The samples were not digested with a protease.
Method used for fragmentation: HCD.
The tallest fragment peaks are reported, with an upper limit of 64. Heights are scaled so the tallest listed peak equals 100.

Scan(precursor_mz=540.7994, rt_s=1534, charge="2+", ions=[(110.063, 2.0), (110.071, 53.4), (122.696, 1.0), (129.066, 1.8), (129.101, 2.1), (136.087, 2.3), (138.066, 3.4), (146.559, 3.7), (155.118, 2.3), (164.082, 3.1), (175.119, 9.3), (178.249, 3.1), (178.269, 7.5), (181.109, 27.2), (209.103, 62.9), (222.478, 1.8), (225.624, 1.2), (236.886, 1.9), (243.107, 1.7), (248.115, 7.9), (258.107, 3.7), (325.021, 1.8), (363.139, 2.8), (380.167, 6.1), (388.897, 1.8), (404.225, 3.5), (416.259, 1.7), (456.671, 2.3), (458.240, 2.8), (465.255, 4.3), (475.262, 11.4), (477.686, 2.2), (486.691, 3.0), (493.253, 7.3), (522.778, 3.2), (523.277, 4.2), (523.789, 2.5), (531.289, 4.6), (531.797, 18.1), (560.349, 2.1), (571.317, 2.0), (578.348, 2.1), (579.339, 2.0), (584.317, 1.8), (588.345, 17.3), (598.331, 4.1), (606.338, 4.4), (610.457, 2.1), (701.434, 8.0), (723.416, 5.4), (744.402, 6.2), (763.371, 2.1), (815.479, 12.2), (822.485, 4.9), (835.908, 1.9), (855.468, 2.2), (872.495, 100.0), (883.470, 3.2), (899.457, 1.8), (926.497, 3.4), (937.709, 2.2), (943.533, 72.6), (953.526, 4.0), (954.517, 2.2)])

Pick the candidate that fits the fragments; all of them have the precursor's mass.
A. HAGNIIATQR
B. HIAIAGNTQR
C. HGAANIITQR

HAGNIIATQR, labeled A. Match counts for b and y ions: 12 for A, 3 for B and 4 for C.

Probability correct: 0.99
Annotation:
  175.119 y1
  404.225 y3
  475.262 y4
  588.345 y5
  701.434 y6
  815.479 y7
  872.495 y8
  943.533 y9
  209.103 b2
  380.167 b4
  493.253 b5
  606.338 b6
  458.240 y4-NH3
  571.317 y5-NH3
  855.468 y8-NH3
  926.497 y9-NH3
  248.115 b3-H2O
  363.139 b4-NH3
  181.109 a2
  465.255 a5
  531.797 precursor-H2O(2+)
  129.066 internal AG
  243.107 internal AGN
  110.071 Imm-H